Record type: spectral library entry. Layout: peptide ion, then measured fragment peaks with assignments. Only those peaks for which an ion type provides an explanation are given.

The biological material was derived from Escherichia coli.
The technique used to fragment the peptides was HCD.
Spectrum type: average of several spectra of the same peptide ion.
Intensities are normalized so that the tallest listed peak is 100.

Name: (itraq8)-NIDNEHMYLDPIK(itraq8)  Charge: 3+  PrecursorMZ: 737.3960
102.056[4%] (immonium E)
104.054[4%] (immonium M)
110.073[100%] (immonium H)
136.077[4%] (immonium Y)
269.109[4%] (int(HM))
305.212[8%] (cleaved tag)
419.256[11%] (b1+)
451.319[32%] (y1+)
505.259[3%] (b6-H2O++)
505.751[4%] (b6-NH3++)
514.263[49%] (b6++)
532.342[5%] (b2+)
564.405[4%] (y2+)
579.783[14%] (b7++)
661.319[6%] (b8++)
661.459[38%] (y3+)
761.414[9%] (b4+)
775.372[6%] (b10++)
776.487[6%] (y4+)
862.463[5%] (a5+)
890.455[38%] (b5+)
1027.516[5%] (b6+)
1052.635[4%] (y6+)
Assignment confidence: 99%

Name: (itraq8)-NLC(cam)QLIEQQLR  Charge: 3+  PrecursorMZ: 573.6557
101.072[41%] (immonium Q)
102.056[38%] (immonium E)
133.044[53%] (immonium C(cam))
158.094[18%] (y1-NH3+)
175.121[71%] (y1+)
305.212[33%] (cleaved tag)
419.256[100%] (b1+)
532.341[48%] (b2+)
544.328[26%] (y4+)
673.369[53%] (y5+)
692.371[12%] (b3+)
786.457[48%] (y6+)
820.432[27%] (b4+)
899.545[19%] (y7+)
Assignment confidence: 99%

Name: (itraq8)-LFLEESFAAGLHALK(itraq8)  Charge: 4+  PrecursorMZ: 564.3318
102.056[58%] (immonium E)
110.073[57%] (immonium H)
181.110[5%] (int(HA-CO))
200.105[7%] (int(AAG))
207.115[19%] (int(SF-CO))
209.105[15%] (int(HA))
215.141[10%] (int(LE-CO))
233.167[9%] (int(FL-CO))
235.110[7%] (int(SF))
241.084[12%] (int(EE-H2O))
243.136[13%] (int(LE))
251.153[5%] (int(LH))
259.095[26%] (int(EE))
261.162[5%] (int(FL))
305.212[24%] (cleaved tag)
306.147[5%] (int(SFA))
308.173[6%] (int(GLH))
379.213[9%] (int(AGLH))
386.755[34%] (y4++)
390.302[11%] (a1+)
418.298[100%] (b1+)
451.319[43%] (y1+)
471.810[9%] (y6++)
507.329[16%] (y7++)
537.373[21%] (a2+)
542.848[20%] (y8++)
616.380[8%] (y9++)
635.443[35%] (y3+)
650.458[5%] (a3+)
659.898[11%] (y10++)
678.454[28%] (b3+)
724.417[7%] (y11++)
772.505[21%] (y4+)
807.497[17%] (b4+)
936.539[6%] (b5+)
942.601[6%] (y6+)
1005.565[5%] (b6-H2O+)
Assignment confidence: 99%

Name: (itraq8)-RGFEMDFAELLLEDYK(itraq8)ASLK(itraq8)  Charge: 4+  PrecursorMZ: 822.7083
102.056[23%] (immonium E)
136.077[29%] (immonium Y)
305.211[24%] (cleaved tag)
397.728[16%] (b4++)
451.319[56%] (y1+)
520.764[78%] (b6++)
594.299[52%] (b7++)
629.818[49%] (b8++)
651.434[15%] (y3+)
659.424[17%] (y6++)
694.339[100%] (b9++)
716.938[12%] (y7++)
722.475[20%] (y4+)
750.884[37%] (b10++)
838.000[15%] (y9++)
894.536[13%] (y10++)
1040.507[18%] (b6+)
1387.668[23%] (b9+)
Assignment confidence: 99%

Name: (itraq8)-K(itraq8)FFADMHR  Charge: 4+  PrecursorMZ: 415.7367
104.054[8%] (immonium M)
110.072[51%] (immonium H)
156.594[5%] (y2++)
158.094[8%] (y1-NH3+)
175.120[45%] (y1+)
222.115[4%] (y3++)
269.109[7%] (int(MH))
295.153[8%] (y2-NH3+)
305.211[17%] (cleaved tag)
312.180[15%] (y2+)
369.260[100%] (b1++)
426.195[4%] (y3-NH3+)
442.795[25%] (b2++)
443.222[29%] (y3+)
516.329[4%] (b3++)
558.250[18%] (y4+)
629.288[20%] (y5+)
776.356[8%] (y6+)
Assignment confidence: 99%